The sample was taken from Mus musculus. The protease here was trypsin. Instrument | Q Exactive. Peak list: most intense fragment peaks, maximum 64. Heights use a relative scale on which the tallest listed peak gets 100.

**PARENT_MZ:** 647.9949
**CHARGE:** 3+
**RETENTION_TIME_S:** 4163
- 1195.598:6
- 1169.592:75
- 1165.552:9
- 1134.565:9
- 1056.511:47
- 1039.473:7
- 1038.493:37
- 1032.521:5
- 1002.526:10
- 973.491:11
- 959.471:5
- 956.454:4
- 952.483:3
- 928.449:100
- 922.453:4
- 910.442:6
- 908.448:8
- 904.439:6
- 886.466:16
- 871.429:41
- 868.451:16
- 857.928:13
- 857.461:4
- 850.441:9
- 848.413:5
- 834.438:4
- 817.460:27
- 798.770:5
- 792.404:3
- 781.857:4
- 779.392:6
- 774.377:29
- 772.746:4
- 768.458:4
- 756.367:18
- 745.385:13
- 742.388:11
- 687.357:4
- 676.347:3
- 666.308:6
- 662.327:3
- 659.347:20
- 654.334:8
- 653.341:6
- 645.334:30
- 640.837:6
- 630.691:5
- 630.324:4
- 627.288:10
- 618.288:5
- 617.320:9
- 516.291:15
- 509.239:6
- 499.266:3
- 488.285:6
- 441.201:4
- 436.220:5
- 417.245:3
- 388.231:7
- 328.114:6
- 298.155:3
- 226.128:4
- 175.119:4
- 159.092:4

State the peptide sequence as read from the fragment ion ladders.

The neutral mass is 1940.963 Da for the 3+ precursor at m/z 647.9949.

Beginning at water plus a proton (19.018), read the y ions from the C-terminus:
y1 175.119: +156.101 = R
y 388.231: +213.112 = a gap (could be G + R, or N + V, in either order)
y 516.291: +128.060 = Q
y 645.334: +129.043 = E
y 774.377: +129.043 = E
y 871.429: +97.052 = P
y 928.449: +57.020 = G
y 1056.511: +128.062 = Q
y 1169.592: +113.081 = L/I
What is left from the last y ion to MH+: 772.38 = a gap that this step does not resolve

Sequence with mass gaps: <gap 772.38>LQGPEEQ<gap 213.112>R. L = Leu or Ile.

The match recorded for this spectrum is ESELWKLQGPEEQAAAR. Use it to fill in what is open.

ESELWK accounts for the 772.38 gap (calc. 772.376).
AAA accounts for the 213.112 gap (calc. 213.111).
The peptide's calculated mass is 1940.959 Da.

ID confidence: secure
Annotation: 159.092: immonium W; 175.119: y1+; 328.114: b3-H2O+; 388.231: y4+; 436.220: y8++; 441.201: b4-H2O+; 499.266: y5-NH3+; 516.291: y5+; 640.837: y12-NH3++; 645.334: y6+; 742.388: y13++; 774.377: y7+; 868.451: b7-H2O+; 871.429: y8+; 886.466: b7+; 910.442: y9-H2O+; 928.449: y9+; 1038.493: y10-H2O+; 1039.473: y10-NH3+; 1056.511: y10+; 1169.592: y11+